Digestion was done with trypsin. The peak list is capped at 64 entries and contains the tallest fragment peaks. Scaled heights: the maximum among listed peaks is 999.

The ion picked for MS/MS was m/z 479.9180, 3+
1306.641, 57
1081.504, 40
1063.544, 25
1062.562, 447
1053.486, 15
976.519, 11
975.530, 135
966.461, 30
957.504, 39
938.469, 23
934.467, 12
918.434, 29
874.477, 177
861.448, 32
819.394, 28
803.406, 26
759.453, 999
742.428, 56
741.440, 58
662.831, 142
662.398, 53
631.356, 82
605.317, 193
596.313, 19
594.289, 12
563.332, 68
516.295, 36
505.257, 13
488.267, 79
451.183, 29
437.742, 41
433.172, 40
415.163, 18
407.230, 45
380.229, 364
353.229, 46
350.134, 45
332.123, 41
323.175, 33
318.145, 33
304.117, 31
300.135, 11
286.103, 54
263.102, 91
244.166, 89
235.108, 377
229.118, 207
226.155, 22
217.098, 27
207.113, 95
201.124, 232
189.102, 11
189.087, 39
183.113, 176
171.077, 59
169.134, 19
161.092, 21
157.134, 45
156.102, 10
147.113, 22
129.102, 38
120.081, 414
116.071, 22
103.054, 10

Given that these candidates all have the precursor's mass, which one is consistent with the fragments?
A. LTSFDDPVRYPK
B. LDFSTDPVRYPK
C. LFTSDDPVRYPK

Option B. Series b and y, matched ions: 10 for A, 15 for B and 10 for C.

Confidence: 99%
Marked peaks:
147.113 y1
244.166 y2
407.230 y3
563.332 y4
662.398 y5
759.453 y6
380.229 y6^2
874.477 y7
437.742 y7^2
975.530 y8
488.267 y8^2
1062.562 y9
605.317 y10^2
662.831 y11^2
229.118 b2
129.102 y1-H2O
226.155 y2-H2O
742.428 y6-NH3
596.313 y10-H2O^2
1306.641 y11-H2O
201.124 a2
161.092 int ST-CO
171.077 int ST-H2O
189.087 int ST
207.113 int FS-CO
217.098 int FS-H2O
235.108 int FS
263.102 int DF
332.123 int DFS-H2O
350.134 int DFS
353.229 int PVR
451.183 int DFST
516.295 int PVRY
120.081 immonium F